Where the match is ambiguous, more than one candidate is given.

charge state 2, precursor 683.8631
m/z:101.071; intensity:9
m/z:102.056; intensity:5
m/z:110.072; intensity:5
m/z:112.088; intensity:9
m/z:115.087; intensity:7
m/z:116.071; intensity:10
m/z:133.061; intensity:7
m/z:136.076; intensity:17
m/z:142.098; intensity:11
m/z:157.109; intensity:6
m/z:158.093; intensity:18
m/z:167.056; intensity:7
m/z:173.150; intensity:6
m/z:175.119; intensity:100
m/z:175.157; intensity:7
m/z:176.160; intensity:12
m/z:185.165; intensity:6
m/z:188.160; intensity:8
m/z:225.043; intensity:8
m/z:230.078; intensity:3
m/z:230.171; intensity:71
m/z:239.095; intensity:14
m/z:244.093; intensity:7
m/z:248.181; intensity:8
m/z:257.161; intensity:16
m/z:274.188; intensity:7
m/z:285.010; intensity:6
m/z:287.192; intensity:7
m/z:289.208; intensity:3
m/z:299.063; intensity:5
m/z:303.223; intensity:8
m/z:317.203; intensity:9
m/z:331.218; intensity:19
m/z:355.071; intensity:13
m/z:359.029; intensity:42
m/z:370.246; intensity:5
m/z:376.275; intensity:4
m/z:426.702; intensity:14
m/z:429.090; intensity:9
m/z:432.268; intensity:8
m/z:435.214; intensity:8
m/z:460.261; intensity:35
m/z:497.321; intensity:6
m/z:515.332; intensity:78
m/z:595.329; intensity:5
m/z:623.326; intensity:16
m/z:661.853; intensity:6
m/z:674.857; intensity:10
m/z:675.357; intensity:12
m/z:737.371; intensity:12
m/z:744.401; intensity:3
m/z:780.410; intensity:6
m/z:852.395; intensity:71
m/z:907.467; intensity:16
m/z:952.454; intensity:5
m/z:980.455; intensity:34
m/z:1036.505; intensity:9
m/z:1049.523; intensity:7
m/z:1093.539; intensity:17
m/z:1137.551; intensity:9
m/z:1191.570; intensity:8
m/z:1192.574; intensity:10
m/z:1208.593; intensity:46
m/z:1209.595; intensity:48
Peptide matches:
1. [+229.1629]-TEYNDQLVR	99%
Mods: a TMT 6/10/11-plex tag on the N-terminus
Formula: C56[13C]4H96N15[15N]O20
Theoretical neutral mass: 1365.7091 Da
Error: +1.8 ppm
Backbone bonds with an ion: 8 of 8
Protein match: Carnitine O-palmitoyltransferase 2, mitochondrial (CPT2, I3KSU8)
Protein positions: 156-164
Species: Oreochromis niloticus
Residues the ladder does not order: none
Identified fragments: 101.071 (immonium Q) | 102.056 (immonium E) | 112.088 (immonium R-17) | 136.076 (immonium Y) | 157.109 (y1-18) | 158.093 (y1-17) | 175.119 (y1) | 230.078 (internal ND) | 230.171 (cleaved tag) | 244.093 (internal DQ) | 257.161 (y2-17) | 274.188 (y2) | 303.223 (a1) | 331.218 (b1) | 370.246 (y3-17) | 432.268 (a2) | 460.261 (b2) | 497.321 (y4-18) | 515.332 (y4) | 595.329 (a3) | 623.326 (b3) | 674.857 (p-18^2+) | 675.357 (p-18^2+ M+1) | 737.371 (b4) | 744.401 (y6) | 852.395 (b5) | 907.467 (y7) | 952.454 (a6) | 980.455 (b6) | 1036.505 (y8) | 1093.539 (b7)

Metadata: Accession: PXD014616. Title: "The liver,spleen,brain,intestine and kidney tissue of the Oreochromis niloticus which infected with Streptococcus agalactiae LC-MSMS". Sample origin: Oreochromis niloticus niloticus. Cleaved with trypsin. Mass spectrometer Q Exactive, fragmentation HCD.